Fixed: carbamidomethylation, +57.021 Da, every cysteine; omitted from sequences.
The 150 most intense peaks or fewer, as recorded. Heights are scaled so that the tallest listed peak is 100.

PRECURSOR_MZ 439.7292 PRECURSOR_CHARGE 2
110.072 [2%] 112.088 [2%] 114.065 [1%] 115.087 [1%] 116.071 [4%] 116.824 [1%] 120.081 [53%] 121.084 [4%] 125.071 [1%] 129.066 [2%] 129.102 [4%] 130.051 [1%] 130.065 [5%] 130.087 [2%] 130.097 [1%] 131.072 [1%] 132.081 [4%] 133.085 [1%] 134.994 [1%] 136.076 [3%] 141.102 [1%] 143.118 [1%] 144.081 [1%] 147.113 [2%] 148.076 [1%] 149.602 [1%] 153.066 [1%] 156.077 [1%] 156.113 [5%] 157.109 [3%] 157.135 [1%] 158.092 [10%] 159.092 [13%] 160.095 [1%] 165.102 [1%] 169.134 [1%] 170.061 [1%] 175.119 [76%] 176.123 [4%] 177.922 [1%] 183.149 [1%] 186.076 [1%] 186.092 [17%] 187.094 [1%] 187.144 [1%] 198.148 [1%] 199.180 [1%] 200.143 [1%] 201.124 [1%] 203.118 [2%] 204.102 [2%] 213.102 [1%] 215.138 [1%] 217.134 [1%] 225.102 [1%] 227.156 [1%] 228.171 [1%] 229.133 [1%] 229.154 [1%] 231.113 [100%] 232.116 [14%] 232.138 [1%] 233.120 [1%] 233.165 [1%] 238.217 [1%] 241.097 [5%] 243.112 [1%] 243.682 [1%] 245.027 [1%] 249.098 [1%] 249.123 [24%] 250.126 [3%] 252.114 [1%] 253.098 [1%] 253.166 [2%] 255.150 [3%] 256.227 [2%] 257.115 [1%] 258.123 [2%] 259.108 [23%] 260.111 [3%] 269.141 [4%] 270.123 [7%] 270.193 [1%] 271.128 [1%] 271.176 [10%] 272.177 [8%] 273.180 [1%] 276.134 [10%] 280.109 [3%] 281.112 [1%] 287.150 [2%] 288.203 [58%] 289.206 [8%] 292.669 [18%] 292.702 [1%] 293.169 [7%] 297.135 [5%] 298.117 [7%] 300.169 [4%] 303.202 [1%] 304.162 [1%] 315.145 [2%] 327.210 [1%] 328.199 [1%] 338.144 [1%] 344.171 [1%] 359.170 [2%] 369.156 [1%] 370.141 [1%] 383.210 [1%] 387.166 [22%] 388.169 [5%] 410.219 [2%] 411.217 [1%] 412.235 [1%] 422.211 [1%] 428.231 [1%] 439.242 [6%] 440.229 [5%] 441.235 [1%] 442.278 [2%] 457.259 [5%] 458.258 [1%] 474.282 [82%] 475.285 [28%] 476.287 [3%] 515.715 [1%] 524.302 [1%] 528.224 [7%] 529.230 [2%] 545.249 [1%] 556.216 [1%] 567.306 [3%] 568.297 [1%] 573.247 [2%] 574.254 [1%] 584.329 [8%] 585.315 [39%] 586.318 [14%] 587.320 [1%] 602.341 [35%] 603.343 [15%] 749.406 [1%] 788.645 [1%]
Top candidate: EFQWLR, probability 0.98
Modifications: none; Elemental formula: C42H59N11O10; Calculated mass: 877.4446 Da; Backbone bonds with an ion: 5 of 5; Stretches of unproven order: none
Matched peaks: 112.088 imm. R-NH3, 120.081 imm. F, 121.084 imm. F+i, 157.109 y1-H2O, 158.092 y1-NH3, 159.092 imm. W, 160.095 imm. W+i, 175.119 y1, 176.123 y1+i, 249.123 a2, 250.126 a2+i, 259.108 b2-H2O, 260.111 b2-H2O+i, 270.193 y2-H2O, 271.176 y2-NH3, 272.177 int(WL-CO), 273.180 int(WL-CO)+i, 276.134 int(FQ), 287.150 int(QW-CO), 288.203 y2, 289.206 y2+i, 300.169 int(WL), 315.145 int(QW), 387.166 b3-H2O, 388.169 b3-H2O+i, 428.231 int(QWL), 457.259 y3-NH3, 458.258 y3-NH3+i, 474.282 y3, 475.285 y3+i, 476.287 y3+2i, 573.247 b4-H2O, 574.254 b4-H2O+i, 584.329 y4-H2O, 585.315 y4-NH3, 586.318 y4-NH3+i, 587.320 y4-NH3+2i, 602.341 y4, 603.343 y4+i, 749.406 y5

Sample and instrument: The analysed material came from Homo sapiens. Protein digestion was performed with trypsin. The peptide ions were fragmented by HCD.